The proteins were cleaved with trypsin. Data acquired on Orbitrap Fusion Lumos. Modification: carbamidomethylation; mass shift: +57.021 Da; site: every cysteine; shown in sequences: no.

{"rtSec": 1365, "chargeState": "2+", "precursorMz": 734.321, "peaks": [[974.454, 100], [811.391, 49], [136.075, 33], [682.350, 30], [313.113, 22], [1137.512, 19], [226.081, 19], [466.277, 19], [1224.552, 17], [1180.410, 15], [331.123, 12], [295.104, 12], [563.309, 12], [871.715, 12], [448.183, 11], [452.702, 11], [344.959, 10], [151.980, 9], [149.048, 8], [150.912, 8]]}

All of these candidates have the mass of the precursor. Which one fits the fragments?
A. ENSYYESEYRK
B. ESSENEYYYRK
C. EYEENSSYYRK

A

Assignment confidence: very strong, 99%
Peak assignments: 136.075 (immonium Y) | 226.081 (b2-H2O) | 313.113 (b3-H2O) | 331.123 (b3) | 466.277 (y3) | 682.350 (y5) | 811.391 (y6) | 974.454 (y7) | 1137.512 (y8) | 1224.552 (y9)